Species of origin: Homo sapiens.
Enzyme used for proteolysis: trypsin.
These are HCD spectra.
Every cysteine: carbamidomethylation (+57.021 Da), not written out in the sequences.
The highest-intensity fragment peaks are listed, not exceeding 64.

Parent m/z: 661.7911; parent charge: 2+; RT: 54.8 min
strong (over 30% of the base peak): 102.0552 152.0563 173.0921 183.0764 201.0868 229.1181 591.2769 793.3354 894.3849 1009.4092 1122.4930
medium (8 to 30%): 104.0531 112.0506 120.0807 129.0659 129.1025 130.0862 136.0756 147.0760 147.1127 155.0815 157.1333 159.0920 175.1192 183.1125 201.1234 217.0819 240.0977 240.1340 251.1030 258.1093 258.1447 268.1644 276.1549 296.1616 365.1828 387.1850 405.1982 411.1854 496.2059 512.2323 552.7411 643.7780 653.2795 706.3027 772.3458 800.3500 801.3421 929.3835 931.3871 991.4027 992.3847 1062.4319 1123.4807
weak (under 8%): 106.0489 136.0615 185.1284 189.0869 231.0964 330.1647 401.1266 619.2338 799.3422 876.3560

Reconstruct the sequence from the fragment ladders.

Precursor m/z 661.7911, charge 2+, neutral mass 1321.568 Da.

Start at 19.018 (water plus a proton) and follow the y series from the C-terminus:
y1 147.1127: +128.0949 = K
y2 276.1549: +129.0422 = E
y3 405.1982: +129.0433 = E
y4 591.2769: +186.0787 = W
y5 706.3027: +115.0258 = D
y6 793.3354: +87.0327 = S
y7 894.3849: +101.0495 = T
y8 1009.4092: +115.0243 = D
y9 1122.4930: +113.0838 = L/I
MH+ exceeds the last y ion by 200.08, corresponding to a gap that could be A + E

Together the steps give <200.08>LDTSDWEEK, with each open stretch written as its mass. I and L are not distinguished.

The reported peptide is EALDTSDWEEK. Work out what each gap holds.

EA weighs 200.080, for the gap of 200.08.
Whole peptide: calculated 1321.567 Da, measured 1321.568.

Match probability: 99%
Annotated peaks: 147.1127 y1+; 276.1549 y2+; 405.1982 y3+; 591.2769 y4+; 706.3027 y5+; 793.3354 y6+; 894.3849 y7+; 1009.4092 y8+; 1122.4930 y9+; 201.0868 b2+; 129.1025 y1-H2O+; 130.0862 y1-NH3+; 258.1447 y2-H2O+; 387.1850 y3-H2O+; 991.4027 y8-H2O+; 992.3847 y8-NH3+; 496.2059 y8-H2O++; 552.7411 y9-H2O++; 183.0764 b2-H2O+; 296.1616 b3-H2O+; 411.1854 b4-H2O+; 512.2323 b5-H2O+; 102.0552 a1+; 173.0921 a2+; 653.2795 precursor-NH3++; 157.1333 internal-AL-CO; 185.1284 internal-AL; 189.0869 internal-TS; 201.1234 internal-LD-CO; 217.0819 internal-DT; 229.1181 internal-LD; 330.1647 internal-LDT; 159.0920 imm(W)